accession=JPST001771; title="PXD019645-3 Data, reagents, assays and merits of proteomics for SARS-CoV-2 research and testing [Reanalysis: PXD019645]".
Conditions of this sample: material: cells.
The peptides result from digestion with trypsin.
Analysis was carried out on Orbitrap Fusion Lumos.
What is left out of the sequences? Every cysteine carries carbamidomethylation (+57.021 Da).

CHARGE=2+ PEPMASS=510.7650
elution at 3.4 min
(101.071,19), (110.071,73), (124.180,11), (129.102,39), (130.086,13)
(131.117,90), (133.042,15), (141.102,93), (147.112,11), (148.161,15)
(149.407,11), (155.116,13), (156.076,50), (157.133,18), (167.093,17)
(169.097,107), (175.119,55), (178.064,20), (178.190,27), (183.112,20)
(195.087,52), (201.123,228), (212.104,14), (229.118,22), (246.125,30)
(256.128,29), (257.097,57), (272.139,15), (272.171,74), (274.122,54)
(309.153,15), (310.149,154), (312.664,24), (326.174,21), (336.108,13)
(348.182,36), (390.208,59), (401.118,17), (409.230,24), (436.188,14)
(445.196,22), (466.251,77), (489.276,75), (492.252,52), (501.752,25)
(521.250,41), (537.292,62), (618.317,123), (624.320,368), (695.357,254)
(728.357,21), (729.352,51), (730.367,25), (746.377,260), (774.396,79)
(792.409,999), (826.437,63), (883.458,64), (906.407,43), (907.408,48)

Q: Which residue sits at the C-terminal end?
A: R, arginine.

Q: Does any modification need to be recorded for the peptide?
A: The answer is no.

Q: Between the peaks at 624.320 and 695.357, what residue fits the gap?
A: Delta = 71.037; match: alanine (A) (residue mass 71.037).

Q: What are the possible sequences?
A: DLPASAGHPR
Match confidence: confident
Other contenders: nothing close

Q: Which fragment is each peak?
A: immonium H at 110.071; int(PA-CO) at 141.102; int(GH-CO) at 167.093; int(PA) at 169.097; y1 at 175.119; int(GH) at 195.087; a2 at 201.123; b2 at 229.118; int(PAS) at 256.128; y2 at 272.171; y6++ at 312.664; b3 at 326.174; y7++ at 348.182; y3 at 409.230; y4 at 466.251; y5 at 537.292; y6 at 624.320; y7 at 695.357; y8-H2O at 774.396; y8 at 792.409

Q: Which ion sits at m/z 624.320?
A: m/z 624.320 is assigned as y6, that is, the last 6 residues (SAGHPR), charge 1+.

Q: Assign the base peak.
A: The peak at m/z 792.409 is y8: the last 8 residues (PASAGHPR), charge 1+.

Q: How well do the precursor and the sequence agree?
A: With a calculated m/z of 510.7647, the error comes to +0.6 ppm.